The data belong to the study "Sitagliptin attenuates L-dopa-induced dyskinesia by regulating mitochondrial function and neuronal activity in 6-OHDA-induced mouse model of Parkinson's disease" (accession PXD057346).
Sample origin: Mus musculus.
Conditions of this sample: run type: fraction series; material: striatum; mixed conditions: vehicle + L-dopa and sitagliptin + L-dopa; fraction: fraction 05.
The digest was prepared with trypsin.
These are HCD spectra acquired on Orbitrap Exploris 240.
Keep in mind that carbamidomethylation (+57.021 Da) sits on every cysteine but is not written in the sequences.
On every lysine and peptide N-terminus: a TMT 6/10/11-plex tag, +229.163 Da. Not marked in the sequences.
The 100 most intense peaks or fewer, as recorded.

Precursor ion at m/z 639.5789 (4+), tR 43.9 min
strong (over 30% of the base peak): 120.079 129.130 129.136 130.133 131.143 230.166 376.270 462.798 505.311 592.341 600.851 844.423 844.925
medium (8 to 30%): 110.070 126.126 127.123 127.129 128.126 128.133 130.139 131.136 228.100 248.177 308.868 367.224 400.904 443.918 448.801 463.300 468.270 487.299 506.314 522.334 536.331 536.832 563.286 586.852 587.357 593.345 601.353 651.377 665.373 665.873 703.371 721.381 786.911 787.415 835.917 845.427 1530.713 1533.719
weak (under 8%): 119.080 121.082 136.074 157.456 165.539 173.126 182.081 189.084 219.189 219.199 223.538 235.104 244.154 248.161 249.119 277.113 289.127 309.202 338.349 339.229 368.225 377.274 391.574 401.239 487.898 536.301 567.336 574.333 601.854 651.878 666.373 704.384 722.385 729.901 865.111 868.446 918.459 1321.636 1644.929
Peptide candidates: {"HTVKFEEQDDFESEK": 0.99}
Molecular formula: C105[13C]12H178N23[15N]3O37
Theoretical neutral mass: 2554.3160 Da
Precursor mass error: -11.5 ppm
Share of listed intensity explained: 85%
Backbone bonds with an ion: 13 of 14
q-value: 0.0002
Protein: Oxysterol-binding protein-related protein 8 (Osbpl8, B9EJ86)
Position in protein: 671-685
Protein's organism: Mus musculus
Annotated peaks:
110.070 → immonium H
120.079 → immonium F
121.082 → immonium F M+1
126.126 → tag reporter
127.123 → tag reporter
127.129 → tag reporter
128.126 → tag reporter
128.133 → tag reporter
129.130 → tag reporter
129.136 → tag reporter
130.133 → tag reporter
130.139 → tag reporter
131.136 → tag reporter
131.143 → tag reporter
230.166 → cleaved tag
244.154 → y2-H2O^2
249.119 → int(FE-CO)
277.113 → int(FE)
308.868 → b4^3
309.202 → b4^3 M+1
339.229 → a1
367.224 → b1
368.225 → b1 M+1
376.270 → y1
377.274 → y1 M+1
400.904 → b6^3
401.239 → b6^3 M+1
443.918 → b7^3
462.798 → b4^2
463.300 → b4^2 M+1
468.270 → b2
487.299 → y2-H2O
505.311 → y2
506.314 → y2 M+1
536.331 → b5^2
536.832 → b5^2 M+1
563.286 → b10^3
567.336 → b3
574.333 → y3-H2O
592.341 → y3
593.345 → y3 M+1
600.851 → b6^2
601.353 → b6^2 M+1
601.854 → b6^2 M+2
665.373 → b7^2
665.873 → b7^2 M+1
666.373 → b7^2 M+2
703.371 → y4-H2O
721.381 → y4
722.385 → y4 M+1
786.911 → b9^2
787.415 → b9^2 M+1
835.917 → b10-NH3^2
844.423 → b10^2
844.925 → b10^2 M+1
845.427 → b10^2 M+2
868.446 → y5